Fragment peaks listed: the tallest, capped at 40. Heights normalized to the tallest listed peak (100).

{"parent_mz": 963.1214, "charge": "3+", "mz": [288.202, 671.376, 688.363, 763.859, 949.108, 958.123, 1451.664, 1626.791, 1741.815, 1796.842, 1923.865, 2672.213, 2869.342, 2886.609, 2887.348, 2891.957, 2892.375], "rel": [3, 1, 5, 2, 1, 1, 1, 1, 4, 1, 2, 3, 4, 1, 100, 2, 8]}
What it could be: {"TLGLYGKDQQEAALVDMVNDGVEDLR plus a calcium ion in place of two protons (+37.947 Da), site not determined": 0.40}
Observed mass: 2886.342 Da
Interpreted peaks:
y2 288.202
y6 688.363
b14++ 763.859
p 2887.348

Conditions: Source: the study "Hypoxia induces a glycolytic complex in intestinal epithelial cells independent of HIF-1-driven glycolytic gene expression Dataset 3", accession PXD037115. Sample source (organism): Homo sapiens. The study asks how hypoxia promotes glycolysis beyond HIF-1-driven transcription of glycolytic enzymes. Rate-limiting glycolytic enzymes were immunoprecipitated from Caco-2 intestinal epithelial cells kept in normoxia or hypoxia (1% O2), and their interactomes were analysed by mass spectrometry. Sample details: strain: Caco-2; material: cells. The digest was prepared with trypsin. Which instrument? Q Exactive. Processing: isotope clusters collapsed and converted to charge 1; other peaks left as measured.